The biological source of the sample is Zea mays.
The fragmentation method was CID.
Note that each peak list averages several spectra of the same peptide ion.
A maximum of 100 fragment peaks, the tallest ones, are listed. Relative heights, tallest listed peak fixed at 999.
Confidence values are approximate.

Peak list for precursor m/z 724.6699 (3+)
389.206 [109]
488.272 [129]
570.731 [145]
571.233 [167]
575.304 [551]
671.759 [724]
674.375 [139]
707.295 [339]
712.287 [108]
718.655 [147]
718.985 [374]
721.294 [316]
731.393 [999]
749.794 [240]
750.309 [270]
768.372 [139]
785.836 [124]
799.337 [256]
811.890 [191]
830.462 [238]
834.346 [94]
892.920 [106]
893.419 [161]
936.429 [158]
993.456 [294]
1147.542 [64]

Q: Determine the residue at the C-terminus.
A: Arginine, R.

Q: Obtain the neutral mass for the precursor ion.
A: The m/z less the proton mass (1.00728), all multiplied by 3, is 2170.988 Da.

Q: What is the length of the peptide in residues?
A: It contains 20 residues.

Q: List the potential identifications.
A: GENSYSHHLDSDVGVSVVDR [very high, 99%]

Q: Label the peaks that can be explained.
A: 389.21 = y3 | 488.27 = y4 | 570.73 = b10^2 | 571.23 = b10^2 iso1 | 575.30 = y5 | 671.76 = b12^2 | 674.38 = y6 | 712.29 = b13-H2O^2 | 718.66 = parent-H2O^3 | 718.99 = parent-NH3^3 | 721.29 = b13^2 | 731.39 = y7 | 749.79 = b14^2 | 750.31 = b14^2 iso1 | 799.34 = b15^2 | 830.46 = y8 | 834.35 = b16-NH3^2 | 892.92 = y16^2 | 893.42 = y16^2 iso1 | 936.43 = y17^2 | 993.46 = y18^2 | 1147.54 = y11